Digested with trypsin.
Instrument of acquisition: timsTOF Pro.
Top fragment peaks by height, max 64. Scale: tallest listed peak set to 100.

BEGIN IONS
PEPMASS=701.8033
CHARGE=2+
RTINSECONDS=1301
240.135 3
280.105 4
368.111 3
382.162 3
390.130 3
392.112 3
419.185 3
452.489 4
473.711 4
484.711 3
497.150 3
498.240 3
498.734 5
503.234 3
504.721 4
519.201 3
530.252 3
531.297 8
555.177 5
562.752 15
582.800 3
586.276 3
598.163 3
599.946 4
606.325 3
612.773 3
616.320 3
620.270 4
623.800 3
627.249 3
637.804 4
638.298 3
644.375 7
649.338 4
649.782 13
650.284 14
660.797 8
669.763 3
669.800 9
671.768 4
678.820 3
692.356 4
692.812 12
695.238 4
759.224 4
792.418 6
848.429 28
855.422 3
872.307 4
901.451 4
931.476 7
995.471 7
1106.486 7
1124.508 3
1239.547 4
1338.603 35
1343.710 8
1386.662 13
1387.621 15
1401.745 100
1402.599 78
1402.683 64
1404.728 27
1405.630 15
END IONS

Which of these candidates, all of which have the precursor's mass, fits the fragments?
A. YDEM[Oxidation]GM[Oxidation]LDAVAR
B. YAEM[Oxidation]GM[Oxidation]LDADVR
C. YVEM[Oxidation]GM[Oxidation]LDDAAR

It is A, YDEM[Oxidation]GM[Oxidation]LDAVAR.

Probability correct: 99%
Peaks accounted for: precursor+ (1402.599), y8+ (848.429), y10++ (562.752), precursor-CH4SO++ (669.800), y5+ (531.297), y6+ (644.375), y10-H2O+ (1106.486), y9+ (995.471), b4+ (555.177), y11++ (620.270), y11+ (1239.547), b6+ (759.224), b6-CH4SO+ (695.238), b7+ (872.307), b3-H2O+ (390.130), y9++ (498.240), y10+ (1124.508)